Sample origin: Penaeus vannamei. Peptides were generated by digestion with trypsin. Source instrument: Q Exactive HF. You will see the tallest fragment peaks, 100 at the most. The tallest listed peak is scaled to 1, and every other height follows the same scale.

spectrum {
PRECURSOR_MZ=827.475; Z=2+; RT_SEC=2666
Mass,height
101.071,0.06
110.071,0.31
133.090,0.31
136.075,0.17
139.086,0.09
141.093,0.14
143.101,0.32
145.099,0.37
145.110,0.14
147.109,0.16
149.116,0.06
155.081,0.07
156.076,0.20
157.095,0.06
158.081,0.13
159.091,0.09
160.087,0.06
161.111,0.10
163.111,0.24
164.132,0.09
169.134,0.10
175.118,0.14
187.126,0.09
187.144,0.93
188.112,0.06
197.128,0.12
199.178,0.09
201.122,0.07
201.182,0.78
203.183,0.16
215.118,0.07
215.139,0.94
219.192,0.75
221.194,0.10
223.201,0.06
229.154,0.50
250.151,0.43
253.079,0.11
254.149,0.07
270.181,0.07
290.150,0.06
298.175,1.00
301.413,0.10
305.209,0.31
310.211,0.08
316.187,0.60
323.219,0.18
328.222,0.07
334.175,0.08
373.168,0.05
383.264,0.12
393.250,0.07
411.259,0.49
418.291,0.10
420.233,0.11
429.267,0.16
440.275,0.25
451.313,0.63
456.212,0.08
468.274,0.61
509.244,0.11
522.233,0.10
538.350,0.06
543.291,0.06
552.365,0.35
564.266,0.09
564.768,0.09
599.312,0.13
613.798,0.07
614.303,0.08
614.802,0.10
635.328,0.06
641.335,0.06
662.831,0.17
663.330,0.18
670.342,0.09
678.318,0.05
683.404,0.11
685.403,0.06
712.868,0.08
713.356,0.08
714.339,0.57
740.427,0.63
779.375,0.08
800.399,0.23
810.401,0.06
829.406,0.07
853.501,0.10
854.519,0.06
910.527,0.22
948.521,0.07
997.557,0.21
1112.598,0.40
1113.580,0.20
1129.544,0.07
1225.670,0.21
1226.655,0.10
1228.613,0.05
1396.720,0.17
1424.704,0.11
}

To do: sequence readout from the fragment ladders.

The neutral mass is 1652.935 Da for the 2+ precursor at m/z 827.475.

y series, read from the C-terminus, starting from water plus a proton (19.018):
y1 451.313: +432.295 = K(+304.21)
y2 552.365: +101.052 = T
y3 683.404: +131.039 = M
y4 740.427: +57.023 = G
y5 853.501: +113.074 = L/I
y6 910.527: +57.026 = G
y7 997.557: +87.030 = S
y8 1112.598: +115.041 = D
y9 1225.670: +113.072 = L/I
The whole peptide (MH+) lies 428.27 above the last y ion, matching an open gap

Reading the b ions from the N-terminus, with a proton (1.007) as the start:
b2 215.139: +214.132 = a gap (could be L/I + T, in either order)
b3 316.187: +101.048 = T
b4 429.267: +113.080 = L/I

Partial sequence: [214.132]TLLDSGLGMTK(+304.21). Read L as L or I.

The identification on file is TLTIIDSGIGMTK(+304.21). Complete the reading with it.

Gap 214.132 -> TL (214.132)
Calculated mass 1652.933 Da; observed 1652.935 Da.

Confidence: confident
What each peak is: a2 (187.144), b2-H2O (197.128), b2 (215.139), b3-H2O (298.175), cleaved tag (305.209), int(LTI-H2O) (310.211), b3 (316.187), int(LTI) (328.222), int(IDSG) (373.168), b4-H2O (411.259), b4 (429.267), y1 (451.313), y2 (552.365), y3 (683.404), y4 (740.427), y5 (853.501), y6 (910.527), y7 (997.557), y8 (1112.598), y9 (1225.670)